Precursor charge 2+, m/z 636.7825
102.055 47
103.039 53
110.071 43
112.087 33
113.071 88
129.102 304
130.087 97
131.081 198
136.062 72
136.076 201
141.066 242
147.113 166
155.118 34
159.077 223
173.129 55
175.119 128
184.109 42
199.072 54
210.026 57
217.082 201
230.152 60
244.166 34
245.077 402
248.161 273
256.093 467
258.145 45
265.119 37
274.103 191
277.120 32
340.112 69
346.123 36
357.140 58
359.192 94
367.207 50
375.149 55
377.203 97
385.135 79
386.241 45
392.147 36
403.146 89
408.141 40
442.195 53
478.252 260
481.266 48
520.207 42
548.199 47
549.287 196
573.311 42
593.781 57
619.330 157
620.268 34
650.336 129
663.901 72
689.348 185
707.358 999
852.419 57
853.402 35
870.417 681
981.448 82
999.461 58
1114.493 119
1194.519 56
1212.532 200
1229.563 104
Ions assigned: imm(E) (102.055) | y1-H2O (129.102) | y1-NH3 (130.087) | a2 (131.081) | imm(Y) (136.076) | b2-H2O (141.066) | y1 (147.113) | b2 (159.077) | TD-H2O internal (199.072) | TD internal (217.082) | y2-H2O (230.152) | DE internal (245.077) | y2 (248.161) | b3-H2O (256.093) | b3 (274.103) | TDE internal (346.123) | y3-H2O (359.192) | a4 (375.149) | y3 (377.203) | b4-H2O (385.135) | b4 (403.146) | DEY internal (408.141) | y4 (478.252) | b5-H2O (548.199) | y5 (549.287) | y6 (650.336) | y7-H2O (689.348) | y7 (707.358) | y8-H2O (852.419) | y8-NH3 (853.402) | y8 (870.417) | y9-H2O (981.448) | y9 (999.461) | y10 (1114.493)
Likeliest peptide: GTDEYGTATETK
Probability correct: 99%
Mods: none; Precursor error: -1.0 ppm; Explained intensity: 78%; Termini: one end was not made by the enzyme

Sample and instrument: Organisms in this study: Chlamydomonas reinhardtii and Saccharomyces cerevisiae. Experimental condition: material: cell lysate; medium: full medium with 2% glucose; extract: GFP-Trap co-immunoprecipitation, on-bead tryptic digest. The enzyme used for digestion was trypsin. For these measurements the instrument was Q Exactive HF. Processing: isotope clusters collapsed and converted to charge 1; other peaks left as measured.